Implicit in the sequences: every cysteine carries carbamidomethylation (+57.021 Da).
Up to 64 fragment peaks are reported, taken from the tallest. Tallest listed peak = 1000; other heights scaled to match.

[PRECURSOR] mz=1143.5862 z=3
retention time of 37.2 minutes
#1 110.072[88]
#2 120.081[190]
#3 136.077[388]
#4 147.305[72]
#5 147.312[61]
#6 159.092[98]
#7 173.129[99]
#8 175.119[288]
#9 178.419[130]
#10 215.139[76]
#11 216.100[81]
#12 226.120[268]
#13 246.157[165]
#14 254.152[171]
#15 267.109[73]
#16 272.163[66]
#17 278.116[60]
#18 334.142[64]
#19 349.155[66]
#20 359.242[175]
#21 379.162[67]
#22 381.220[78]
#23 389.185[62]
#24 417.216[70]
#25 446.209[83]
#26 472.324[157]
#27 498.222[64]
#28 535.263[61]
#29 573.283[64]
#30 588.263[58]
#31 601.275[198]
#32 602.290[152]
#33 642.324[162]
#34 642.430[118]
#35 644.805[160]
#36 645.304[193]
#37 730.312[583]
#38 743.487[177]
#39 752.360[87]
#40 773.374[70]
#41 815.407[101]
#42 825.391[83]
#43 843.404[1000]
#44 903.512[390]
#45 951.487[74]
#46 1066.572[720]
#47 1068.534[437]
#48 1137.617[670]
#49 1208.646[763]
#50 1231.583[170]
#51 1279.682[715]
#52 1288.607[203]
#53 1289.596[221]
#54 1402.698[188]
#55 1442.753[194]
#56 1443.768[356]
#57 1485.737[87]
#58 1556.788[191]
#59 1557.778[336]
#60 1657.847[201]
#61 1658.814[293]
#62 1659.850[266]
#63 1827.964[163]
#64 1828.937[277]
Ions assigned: 175.119 (y1), 246.157 (y2), 359.242 (y3), 472.324 (y4), 642.430 (y6), 743.487 (y7), 903.512 (y8), 1066.572 (y9), 1137.617 (y10), 1208.646 (y11), 1279.682 (y12), 1442.753 (y13), 1556.788 (y14), 1657.847 (y15), 1827.964 (y17), 601.275 (b6), 730.312 (b7), 843.404 (b8), 1231.583 (b11), 1288.607 (b12), 644.805 (b12++), 1658.814 (b16), 446.209 (b5-H2O), 825.391 (b8-H2O), 573.283 (a6), 815.407 (a8), 215.139 (internal-LT), 216.100 (internal-TN), 226.120 (internal-PQ), 254.152 (internal-GLT-H2O), 267.109 (internal-HE), 272.163 (internal-GLT), 278.116 (internal-NY), 349.155 (internal-QYG), 379.162 (internal-TNY), 389.185 (internal-PQY), 110.072 (imm H), 136.077 (imm Y), 645.304 (b12++ M+1), 1557.778 (y14 M+1)
Ranking: {"ASAYAHELPQYGLTVGLTNYAAAYCTGLLLAR": "near certain, 99%"}
Modifications: only the fixed ones; Molecular formula: C155H238N40O46S; Calculated mass: 3427.7235 Da; Precursor neutral mass: 3427.737 Da

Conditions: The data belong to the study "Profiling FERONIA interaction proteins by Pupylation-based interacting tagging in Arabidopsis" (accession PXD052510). Taxon: Arabidopsis thaliana. The study profiles proteins interacting with the receptor kinase FERONIA in Arabidopsis using pupylation-based proximity tagging (PUP-IT) with FLAG-PupE enrichment. Protoplasts transiently expressing FER-PafA (or PafA alone) and seedlings or flowers of an estradiol-inducible PUP-IT FER transgenic line (estradiol versus DMSO) were analysed in triplicate. Enzyme used for proteolysis: trypsin. Measured on Orbitrap Fusion Lumos (HCD).